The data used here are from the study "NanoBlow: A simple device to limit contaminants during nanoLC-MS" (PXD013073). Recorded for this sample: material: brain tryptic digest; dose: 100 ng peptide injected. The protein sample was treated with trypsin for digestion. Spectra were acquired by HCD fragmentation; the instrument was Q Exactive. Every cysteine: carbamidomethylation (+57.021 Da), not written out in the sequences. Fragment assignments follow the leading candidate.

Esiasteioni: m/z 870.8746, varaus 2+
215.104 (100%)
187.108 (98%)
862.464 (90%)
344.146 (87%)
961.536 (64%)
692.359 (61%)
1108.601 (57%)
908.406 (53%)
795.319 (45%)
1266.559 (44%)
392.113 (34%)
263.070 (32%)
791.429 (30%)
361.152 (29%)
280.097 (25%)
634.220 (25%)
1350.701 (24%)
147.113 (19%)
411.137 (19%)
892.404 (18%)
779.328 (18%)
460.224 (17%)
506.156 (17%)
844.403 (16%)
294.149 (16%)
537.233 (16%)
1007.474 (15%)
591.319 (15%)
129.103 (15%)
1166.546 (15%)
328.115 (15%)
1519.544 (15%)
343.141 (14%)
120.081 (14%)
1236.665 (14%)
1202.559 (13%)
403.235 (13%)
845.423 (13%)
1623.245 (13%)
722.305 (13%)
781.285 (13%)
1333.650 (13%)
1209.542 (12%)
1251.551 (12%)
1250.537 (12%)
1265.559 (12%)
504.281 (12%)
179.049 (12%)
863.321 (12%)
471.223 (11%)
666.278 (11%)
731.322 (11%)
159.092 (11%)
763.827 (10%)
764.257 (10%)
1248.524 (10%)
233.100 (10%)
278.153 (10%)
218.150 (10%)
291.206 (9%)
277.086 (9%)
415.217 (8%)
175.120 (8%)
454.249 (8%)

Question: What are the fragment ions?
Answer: y1 +K 147.113, y2 +M(ox) 294.149, y4 +NE 537.233, y5 +E 666.278, y6 +E 795.319, y7 +I 908.406, y8 +V 1007.474, y10 +N(deam)S 1209.542, y11 +G 1266.559, y13^2 +EM 763.827, b2 +DV 215.104, b3 +E 344.146, y1-18 129.103, y6-64 731.322, y7-64 844.403, y11-64 1202.559, a2 187.108, internal N(deam)SVI 415.217

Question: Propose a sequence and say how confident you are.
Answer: DVEMGN(deam)SVIEENEM(ox)K 98%

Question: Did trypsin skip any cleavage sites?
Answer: Zero.

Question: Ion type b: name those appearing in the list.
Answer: b2 and b3.

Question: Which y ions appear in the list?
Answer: y1, y2, y4, y5, y6, y7, y8, y10, y11 and y13.